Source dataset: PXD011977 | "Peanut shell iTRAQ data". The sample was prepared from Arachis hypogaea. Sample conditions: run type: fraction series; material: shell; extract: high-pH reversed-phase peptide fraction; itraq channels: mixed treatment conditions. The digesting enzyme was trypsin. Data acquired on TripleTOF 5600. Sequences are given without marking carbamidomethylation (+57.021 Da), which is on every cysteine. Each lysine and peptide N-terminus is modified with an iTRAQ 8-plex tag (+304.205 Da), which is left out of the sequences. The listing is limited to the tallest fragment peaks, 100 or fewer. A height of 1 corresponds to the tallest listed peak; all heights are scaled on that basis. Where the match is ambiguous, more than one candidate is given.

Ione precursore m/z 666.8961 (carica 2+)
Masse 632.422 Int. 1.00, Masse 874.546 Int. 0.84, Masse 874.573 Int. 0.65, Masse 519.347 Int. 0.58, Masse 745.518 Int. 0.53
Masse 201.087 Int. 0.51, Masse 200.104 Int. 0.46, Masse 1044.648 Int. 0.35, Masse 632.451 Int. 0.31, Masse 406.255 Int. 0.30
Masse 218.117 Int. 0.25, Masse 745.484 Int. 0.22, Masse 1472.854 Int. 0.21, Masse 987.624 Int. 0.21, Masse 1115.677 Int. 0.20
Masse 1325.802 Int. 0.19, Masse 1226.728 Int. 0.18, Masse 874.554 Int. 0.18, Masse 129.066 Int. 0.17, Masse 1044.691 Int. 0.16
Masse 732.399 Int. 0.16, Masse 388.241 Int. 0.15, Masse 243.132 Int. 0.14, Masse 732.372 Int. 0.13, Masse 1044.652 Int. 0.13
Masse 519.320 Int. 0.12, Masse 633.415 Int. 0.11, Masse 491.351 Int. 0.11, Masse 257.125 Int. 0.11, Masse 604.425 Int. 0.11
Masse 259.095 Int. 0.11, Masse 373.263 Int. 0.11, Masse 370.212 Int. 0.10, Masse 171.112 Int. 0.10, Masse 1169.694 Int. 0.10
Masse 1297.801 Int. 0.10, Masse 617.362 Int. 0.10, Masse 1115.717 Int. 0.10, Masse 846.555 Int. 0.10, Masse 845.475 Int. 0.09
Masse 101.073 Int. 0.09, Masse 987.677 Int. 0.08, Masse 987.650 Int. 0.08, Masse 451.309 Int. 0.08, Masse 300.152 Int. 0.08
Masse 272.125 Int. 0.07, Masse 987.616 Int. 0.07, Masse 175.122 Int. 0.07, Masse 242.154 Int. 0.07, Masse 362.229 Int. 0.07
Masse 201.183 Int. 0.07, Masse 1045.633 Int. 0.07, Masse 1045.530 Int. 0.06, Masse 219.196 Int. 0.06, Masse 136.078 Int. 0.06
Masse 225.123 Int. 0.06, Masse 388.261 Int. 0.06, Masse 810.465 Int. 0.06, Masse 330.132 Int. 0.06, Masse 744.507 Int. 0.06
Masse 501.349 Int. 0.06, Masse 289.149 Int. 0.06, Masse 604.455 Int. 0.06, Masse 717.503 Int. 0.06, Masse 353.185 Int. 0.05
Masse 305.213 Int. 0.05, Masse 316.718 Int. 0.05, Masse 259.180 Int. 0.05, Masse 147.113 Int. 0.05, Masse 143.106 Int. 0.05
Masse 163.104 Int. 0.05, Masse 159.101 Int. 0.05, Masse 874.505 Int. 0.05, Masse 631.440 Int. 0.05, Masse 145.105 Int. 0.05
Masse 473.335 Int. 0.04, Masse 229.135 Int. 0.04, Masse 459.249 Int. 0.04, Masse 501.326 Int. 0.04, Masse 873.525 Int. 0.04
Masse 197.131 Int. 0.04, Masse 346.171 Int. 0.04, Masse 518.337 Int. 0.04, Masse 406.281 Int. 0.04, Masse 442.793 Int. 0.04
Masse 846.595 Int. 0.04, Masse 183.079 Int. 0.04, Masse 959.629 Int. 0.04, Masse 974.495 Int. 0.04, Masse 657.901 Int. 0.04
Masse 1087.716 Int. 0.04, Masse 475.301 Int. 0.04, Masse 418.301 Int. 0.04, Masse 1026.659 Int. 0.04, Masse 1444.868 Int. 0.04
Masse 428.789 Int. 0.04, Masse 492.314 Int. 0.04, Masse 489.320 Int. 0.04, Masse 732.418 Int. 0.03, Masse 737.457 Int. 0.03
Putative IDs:
1. TLLLELGAQA [0.99]
Modified residues: only the fixed ones
Calculated mass: 1331.7967 Da
Intensity explained: 40%
Cleavages seen: 8 of 9
Neutral mass: 1331.778 Da
Peak identities:
mz,ion
200.10,y2-H2O
201.09,y2-NH3
218.12,y2
257.13,int. GAQ
272.13,y3-NH3
289.15,y3
300.15,int. ELG
305.21,tag ion
346.17,y4
406.26,b1
459.25,y5
491.35,a2
501.33,b2-H2O
519.35,b2
604.43,a3
632.42,b3
657.90,p-H2O++
745.52,b4
846.56,a5
874.55,b5
987.65,b6
1026.66,b7-H2O
1044.65,b7
1115.72,b8
1226.73,b9-NH3